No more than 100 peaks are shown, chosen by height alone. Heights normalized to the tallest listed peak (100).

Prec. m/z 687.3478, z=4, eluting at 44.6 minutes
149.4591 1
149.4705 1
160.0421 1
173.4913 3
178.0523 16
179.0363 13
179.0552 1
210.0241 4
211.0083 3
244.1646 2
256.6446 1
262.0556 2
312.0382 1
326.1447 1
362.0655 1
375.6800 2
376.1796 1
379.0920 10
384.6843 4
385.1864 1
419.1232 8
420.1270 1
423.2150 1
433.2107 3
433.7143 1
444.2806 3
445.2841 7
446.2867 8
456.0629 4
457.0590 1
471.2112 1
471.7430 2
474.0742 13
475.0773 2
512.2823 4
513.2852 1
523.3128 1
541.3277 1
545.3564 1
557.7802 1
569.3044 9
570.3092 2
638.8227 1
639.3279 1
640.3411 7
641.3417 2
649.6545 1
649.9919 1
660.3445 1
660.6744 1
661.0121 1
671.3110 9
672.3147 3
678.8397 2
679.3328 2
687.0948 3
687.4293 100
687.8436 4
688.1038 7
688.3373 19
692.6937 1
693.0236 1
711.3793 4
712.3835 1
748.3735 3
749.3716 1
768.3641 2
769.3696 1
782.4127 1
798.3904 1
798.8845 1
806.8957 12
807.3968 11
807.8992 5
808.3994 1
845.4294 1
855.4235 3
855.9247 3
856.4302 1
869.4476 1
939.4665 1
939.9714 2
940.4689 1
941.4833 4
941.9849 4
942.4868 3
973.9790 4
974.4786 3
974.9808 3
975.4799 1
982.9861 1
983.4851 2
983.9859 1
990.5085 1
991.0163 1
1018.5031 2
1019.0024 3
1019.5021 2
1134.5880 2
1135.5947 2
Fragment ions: y2 +PK 244.1646, y5 +PGN 512.2823, y5++ 256.6446, y6 +G 569.3044, y7 +A 640.3411, y8 +A 711.3793, y9 +A 782.4127, y10 +S 869.4476, y13 +PPA 1134.5880, y20++ 941.4833, y21+++ +P 660.3445, y22+++ +P 692.6937, b5 671.3110, b6 +P 768.3641, b6++ 384.6843, b7++ +P 433.2107, b14++ 806.8957, b15++ +P 855.4235, b17++ +PA 939.4665, b18++ +S 982.9861, b19++ +A 1018.5031, b19+++ 679.3328, b6-H2O++ 375.6800, b14-NH3++ 798.3904, b18-H2O++ 973.9790, internal GPGN 326.1447, b6-H2O++ iso1 376.1796, b6++ iso1 385.1864, b7++ iso1 433.7143, y5 iso1 513.2852, y6 iso1 570.3092, y7 iso1 641.3417, y21+++ iso1 660.6744, y21+++ iso2 661.0121, b5 iso1 672.3147, y22+++ iso1 693.0236, y8 iso1 712.3835, b6 iso1 769.3696, b14++ iso1 807.3968, b14++ iso2 807.8992, b14++ iso3 808.3994, b15++ iso1 855.9247, b15++ iso2 856.4302, b17++ iso1 939.9714, b17++ iso2 940.4689, y20++ iso1 941.9849, y20++ iso2 942.4868, b18-H2O++ iso1 974.4786, b18-H2O++ iso2 974.9808, b18-H2O++ iso3 975.4799, b18++ iso1 983.4851, b18++ iso2 983.9859, b19++ iso1 1019.0024, b19++ iso2 1019.5021, y13 iso1 1135.5947
Top candidate: QRQEEPPPGPQRPDPPASAAAGPGNPK, probability 99%
Modified residues: none | Chemical formula: C117H184N38O39 | Calculated mass: 2745.3583 Da | Mass error: +1.4 ppm | Intensity explained: 37% | Bonds covered: 12 of 26 | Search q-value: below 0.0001 | Protein match: Telomerase RNA component interacting RNase (Trir, Q9D735) | Protein positions: 75-101

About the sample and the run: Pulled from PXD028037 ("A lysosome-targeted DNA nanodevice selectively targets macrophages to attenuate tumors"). Sample species: Mus musculus. Proteolysis was carried out with trypsin. For these measurements the instrument was Orbitrap Fusion Lumos and fragmentation was done by HCD.